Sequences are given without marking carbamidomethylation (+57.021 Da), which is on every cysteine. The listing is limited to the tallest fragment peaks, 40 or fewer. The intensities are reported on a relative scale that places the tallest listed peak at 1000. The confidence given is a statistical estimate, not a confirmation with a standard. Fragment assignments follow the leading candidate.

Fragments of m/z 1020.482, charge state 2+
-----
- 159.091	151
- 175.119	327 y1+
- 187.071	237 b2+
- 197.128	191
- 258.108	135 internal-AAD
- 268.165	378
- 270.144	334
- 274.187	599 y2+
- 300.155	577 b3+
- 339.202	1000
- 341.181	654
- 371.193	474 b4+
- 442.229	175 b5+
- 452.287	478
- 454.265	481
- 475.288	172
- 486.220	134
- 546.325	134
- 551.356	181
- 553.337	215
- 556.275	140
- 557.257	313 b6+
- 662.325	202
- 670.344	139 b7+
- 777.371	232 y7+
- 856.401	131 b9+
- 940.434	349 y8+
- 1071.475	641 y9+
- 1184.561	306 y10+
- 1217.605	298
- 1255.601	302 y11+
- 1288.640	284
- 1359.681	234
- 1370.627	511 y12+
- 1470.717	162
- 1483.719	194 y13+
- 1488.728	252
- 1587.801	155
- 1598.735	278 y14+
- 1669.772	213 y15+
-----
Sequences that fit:
#1 DALAADIDAIMYTTEGDVR	0.99
Modifications: none | Theoretical neutral mass: 2038.9517 Da | Backbone bonds with an ion: 13 of 18 | From protein: Matrix AAA peptidase interacting protein 1 (MAIP1, H0ZJN0) | Protein positions: 146-164 | Organism: Taeniopygia guttata

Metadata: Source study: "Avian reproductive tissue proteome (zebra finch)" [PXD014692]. Derived from Taeniopygia guttata. Gonads dounced in RIPA buffer, 150 µg protein run on NuPAGE gel, 4 molecular-weight fractions per sample, in-gel trypsin digestion, StageTip desalting; EASY-nLC 1200 C18 215-min gradient, Q Exactive HF Top20 DDA, MaxQuant LFQ. Sample details: run type: fraction series; extract: RIPA buffer protein extract, SDS-PAGE in-gel tryptic digest. Enzyme used for proteolysis: trypsin. Note that fragmentation was by HCD.